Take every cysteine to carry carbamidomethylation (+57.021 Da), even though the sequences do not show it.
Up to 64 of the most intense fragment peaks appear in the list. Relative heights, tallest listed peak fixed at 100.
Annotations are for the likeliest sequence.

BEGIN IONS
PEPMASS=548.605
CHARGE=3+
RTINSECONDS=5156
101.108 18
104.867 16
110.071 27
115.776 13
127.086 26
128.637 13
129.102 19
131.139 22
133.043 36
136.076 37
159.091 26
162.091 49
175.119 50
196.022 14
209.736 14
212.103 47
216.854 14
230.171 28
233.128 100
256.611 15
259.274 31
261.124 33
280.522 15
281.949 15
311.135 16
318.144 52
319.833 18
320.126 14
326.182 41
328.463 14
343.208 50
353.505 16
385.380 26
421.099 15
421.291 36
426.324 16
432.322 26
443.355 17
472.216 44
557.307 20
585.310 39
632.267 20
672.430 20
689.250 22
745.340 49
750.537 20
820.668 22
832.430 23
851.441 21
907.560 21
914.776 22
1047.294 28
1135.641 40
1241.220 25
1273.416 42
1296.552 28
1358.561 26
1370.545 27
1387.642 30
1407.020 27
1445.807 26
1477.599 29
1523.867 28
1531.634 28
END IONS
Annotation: y1 175.119, y3 343.208, y6 745.340, b2 261.124, b3 318.144, b5 472.216, y3-NH3 326.182, a2 233.128, internal GPG 212.103, imm(C(cam)) 133.043, imm(Y) 136.076
Match: [Delta:H(2)C(2)]-AYGPGLTGGVCNQPAR - about even

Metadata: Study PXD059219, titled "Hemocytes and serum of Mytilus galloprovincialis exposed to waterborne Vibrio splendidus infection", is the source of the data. Organism: Mytilus galloprovincialis. The sample: run type: fraction series; material: hemocytes; tmt mix: 5 control and 5 Vibrio splendidus infected pools; fraction: high pH fraction 2. Proteins were proteolysed with trypsin. Instrument for these spectra: LTQ Orbitrap Elite.